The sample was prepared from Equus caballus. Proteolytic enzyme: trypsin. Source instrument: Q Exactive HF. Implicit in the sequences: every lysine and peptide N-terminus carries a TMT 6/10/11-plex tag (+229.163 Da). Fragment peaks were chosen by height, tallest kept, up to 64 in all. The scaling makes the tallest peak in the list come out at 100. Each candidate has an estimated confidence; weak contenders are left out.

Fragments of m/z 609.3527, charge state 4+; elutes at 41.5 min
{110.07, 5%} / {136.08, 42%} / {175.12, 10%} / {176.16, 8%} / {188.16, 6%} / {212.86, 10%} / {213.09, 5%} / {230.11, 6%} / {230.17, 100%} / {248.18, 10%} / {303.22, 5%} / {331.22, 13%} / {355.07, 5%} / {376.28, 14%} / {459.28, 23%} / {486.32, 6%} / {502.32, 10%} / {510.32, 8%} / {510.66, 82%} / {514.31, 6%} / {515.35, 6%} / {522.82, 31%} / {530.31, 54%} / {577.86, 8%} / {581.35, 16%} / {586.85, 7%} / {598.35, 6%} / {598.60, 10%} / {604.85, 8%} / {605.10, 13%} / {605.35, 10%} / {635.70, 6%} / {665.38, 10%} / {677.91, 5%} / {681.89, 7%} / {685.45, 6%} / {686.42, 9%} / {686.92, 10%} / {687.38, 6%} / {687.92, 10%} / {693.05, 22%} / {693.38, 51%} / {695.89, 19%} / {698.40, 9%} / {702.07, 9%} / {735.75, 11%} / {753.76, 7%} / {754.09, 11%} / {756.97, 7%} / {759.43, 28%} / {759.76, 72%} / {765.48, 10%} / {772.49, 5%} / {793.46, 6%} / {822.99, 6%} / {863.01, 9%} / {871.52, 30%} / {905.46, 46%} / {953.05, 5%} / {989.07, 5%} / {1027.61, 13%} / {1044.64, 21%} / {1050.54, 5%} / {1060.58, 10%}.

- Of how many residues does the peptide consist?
  The peptide is 16 residues long.

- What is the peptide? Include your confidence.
  TQAYPDQKPGTSGLRK
Confidence: 99%

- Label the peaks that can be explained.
  136.08 -> imm Y, 213.09 -> internal PD, 230.17 -> whole tag, 303.22 -> a1, 331.22 -> b1, 376.28 -> y1, 459.28 -> b2, 486.32 -> internal QK, 502.32 -> a3, 510.66 -> y10^3, 514.31 -> y8-NH3^2, 515.35 -> y2-NH3, 522.82 -> y8^2, 530.31 -> b3, 581.35 -> y12^3, 604.85 -> precursor-H2O^4, 605.10 -> precursor-NH3^4, 605.35 -> precursor-NH3^4 13C, 635.70 -> y13^3, 665.38 -> a4, 685.45 -> y4-NH3, 687.38 -> b8-NH3^2, 693.38 -> b4, 695.89 -> b8^2, 698.40 -> internal PDQK, 702.07 -> y15^3, 756.97 -> y10-NH3^2, 765.48 -> y10^2, 772.49 -> y5-NH3, 822.99 -> y11^2, 863.01 -> y12-NH3^2, 871.52 -> y12^2, 905.46 -> b6, 953.05 -> y13^2, 1027.61 -> y8-NH3, 1044.64 -> y8

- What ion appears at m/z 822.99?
  m/z 822.99 is due to y11^2, that is, the last 11 residues (DQKPGTSGLRK), charge 2+.

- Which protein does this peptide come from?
  Phosphoglucomutase-1 (PGM1, F6X8Q2), residues 9 to 24.

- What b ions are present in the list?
  b1, b2, b3, b4, b6 and b8.

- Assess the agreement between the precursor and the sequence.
  The theoretical m/z is 609.3560, which gives an error of -5.4 ppm.